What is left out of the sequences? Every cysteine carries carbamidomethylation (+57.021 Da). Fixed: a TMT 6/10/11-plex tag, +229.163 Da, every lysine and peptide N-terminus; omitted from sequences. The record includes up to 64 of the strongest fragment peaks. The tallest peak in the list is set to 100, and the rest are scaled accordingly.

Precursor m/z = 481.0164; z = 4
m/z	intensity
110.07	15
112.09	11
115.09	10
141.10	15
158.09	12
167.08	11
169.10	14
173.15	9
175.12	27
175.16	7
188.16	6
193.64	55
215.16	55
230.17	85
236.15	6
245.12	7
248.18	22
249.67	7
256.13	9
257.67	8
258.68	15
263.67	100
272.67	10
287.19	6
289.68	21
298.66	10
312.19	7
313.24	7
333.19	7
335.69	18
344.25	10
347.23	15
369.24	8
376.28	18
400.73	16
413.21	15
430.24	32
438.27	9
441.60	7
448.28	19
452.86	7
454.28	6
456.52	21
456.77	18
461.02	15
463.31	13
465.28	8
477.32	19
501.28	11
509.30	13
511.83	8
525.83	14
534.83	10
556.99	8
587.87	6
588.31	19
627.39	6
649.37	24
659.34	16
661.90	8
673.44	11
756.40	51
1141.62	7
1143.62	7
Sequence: RAS(+79.97)PSKPASAPASR
Estimated probability: 99%
Modifications: phosphorylation on S3
Formula: C73[13C]8H140N23[15N]2O26P
Calculated monoisotopic mass: 1920.0348 Da
Error: +0.9 ppm
Share of listed intensity explained: 50%
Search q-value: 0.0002
Protein's organism: Homo sapiens
Precursor neutral mass: 1920.036 Da
Order not fixed by the main ion series: A2-S3, P4-K6, A12-S13
Fragment annotation: 263.67 [b3-H3PO4^2] | 230.17 [whole tag] | 193.64 [b1^2] | 756.40 [y8] | 430.24 [y4] | 175.12 [y1] | 649.37 [y11^2] | 456.52 [p-H3PO4^4] | 588.31 [y6] | 456.77 [p-H3PO4^4 isotope] | 659.34 [y7] | 413.21 [y4-NH3] | 158.09 [y1-NH3] | 112.09 [imm(R-NH3)] | 501.28 [y5] | 256.13 [internal PAS] | 661.90 [b9-H3PO4^2] | 312.19 [b4-H3PO4^2] | 333.19 [y3] | 245.12 [y2-NH3]

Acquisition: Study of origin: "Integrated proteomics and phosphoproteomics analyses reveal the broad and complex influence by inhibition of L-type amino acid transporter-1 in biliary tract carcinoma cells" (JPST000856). Species of origin: Homo sapiens. Sample conditions: strain: HuCCT1; material: biliary tract cancer cells; extract: IMAC phosphopeptide enrichment. Enzyme used for proteolysis: trypsin. The spectra were recorded on Q Exactive.